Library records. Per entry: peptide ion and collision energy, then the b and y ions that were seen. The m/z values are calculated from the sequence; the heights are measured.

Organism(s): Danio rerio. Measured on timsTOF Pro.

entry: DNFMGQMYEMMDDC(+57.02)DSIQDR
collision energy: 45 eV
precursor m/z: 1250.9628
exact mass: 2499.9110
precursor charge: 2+
n | mz | Height | ion
---: | ---: | ---: | ---:
1 | 290.1459 | 101 | y2
2 | 377.1456 | 282 | b3
3 | 418.2045 | 999 | y3
4 | 508.1860 | 565 | b4
5 | 531.2885 | 272 | y4
6 | 565.2075 | 494 | b5
7 | 618.3206 | 383 | y5
8 | 693.2661 | 414 | b6
9 | 733.3475 | 373 | y6
10 | 824.3066 | 535 | b7
11 | 893.3782 | 232 | y7
12 | 987.3699 | 222 | b8
13 | 1008.4051 | 101 | y8
14 | 1116.4125 | 252 | b9
15 | 1123.4320 | 474 | y9
16 | 1254.4725 | 212 | y10
17 | 1385.5131 | 101 | y11
18 | 1514.5557 | 141 | y12
19 | 1608.5474 | 242 | b13

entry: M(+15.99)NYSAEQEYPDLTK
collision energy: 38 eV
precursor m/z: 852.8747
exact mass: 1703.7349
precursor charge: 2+
n | mz | Height | ion
---: | ---: | ---: | ---:
1 | 248.1605 | 229 | y2
2 | 262.0856 | 173 | b2
3 | 361.2445 | 203 | y3
4 | 425.1489 | 868 | b3
5 | 476.2715 | 143 | y4
6 | 512.1810 | 274 | b4
7 | 573.3243 | 999 | y5
8 | 583.2181 | 83 | b5
9 | 712.2607 | 267 | b6
10 | 736.3876 | 233 | y6
11 | 840.3193 | 75 | b7
12 | 865.4302 | 113 | y7
13 | 969.3618 | 210 | b8
14 | 993.4888 | 169 | y8
15 | 1122.5314 | 49 | y9
16 | 1132.4252 | 229 | b9
17 | 1193.5685 | 75 | y10
18 | 1280.6005 | 71 | y11
19 | 1344.5049 | 53 | b11

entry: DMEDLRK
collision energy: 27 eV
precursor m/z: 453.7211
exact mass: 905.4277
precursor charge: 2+
n | mz | Height | ion
---: | ---: | ---: | ---:
1 | 247.0747 | 129 | b2
2 | 303.2139 | 253 | y2
3 | 376.1173 | 278 | b3
4 | 416.2980 | 999 | y3
5 | 491.1442 | 45 | b4
6 | 531.3250 | 368 | y4
7 | 660.3675 | 373 | y5
8 | 760.3294 | 134 | b6
9 | 791.4080 | 55 | y6

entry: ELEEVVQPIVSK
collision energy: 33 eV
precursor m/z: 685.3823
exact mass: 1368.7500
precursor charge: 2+
n | mz | Height | ion
---: | ---: | ---: | ---:
1 | 333.2133 | 329 | y3
2 | 372.1765 | 762 | b3
3 | 501.2191 | 999 | b4
4 | 543.3501 | 250 | y5
5 | 600.2875 | 184 | b5
6 | 671.4086 | 539 | y6
7 | 770.4771 | 473 | y7
8 | 827.4146 | 802 | b7
9 | 869.5455 | 500 | y8
10 | 998.5881 | 276 | y9
11 | 1127.6306 | 381 | y10

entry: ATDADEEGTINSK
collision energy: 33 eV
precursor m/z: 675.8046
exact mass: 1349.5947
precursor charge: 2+
n | mz | Height | ion
---: | ---: | ---: | ---:
1 | 288.1190 | 410 | b3
2 | 348.1877 | 966 | y3
3 | 359.1561 | 393 | b4
4 | 461.2718 | 197 | y4
5 | 474.1831 | 835 | b5
6 | 562.3195 | 802 | y5
7 | 603.2256 | 147 | b6
8 | 619.3409 | 868 | y6
9 | 732.2682 | 999 | b7
10 | 748.3835 | 753 | y7
11 | 789.2897 | 786 | b8
12 | 877.4261 | 344 | y8
13 | 890.3374 | 753 | b9
14 | 992.4531 | 720 | y9
15 | 1063.4902 | 164 | y10
16 | 1178.5172 | 999 | y11

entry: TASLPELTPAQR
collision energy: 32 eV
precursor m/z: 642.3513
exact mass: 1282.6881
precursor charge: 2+
n | mz | Height | ion
---: | ---: | ---: | ---:
1 | 260.1241 | 384 | b3
2 | 303.1775 | 65 | y2
3 | 471.2674 | 521 | y4
4 | 572.3151 | 709 | y5
5 | 599.3035 | 80 | b6
6 | 685.3992 | 348 | y6
7 | 813.4352 | 138 | b8
8 | 814.4418 | 65 | y7
9 | 911.4945 | 999 | y8
10 | 1024.5786 | 152 | y9
11 | 1111.6106 | 87 | y10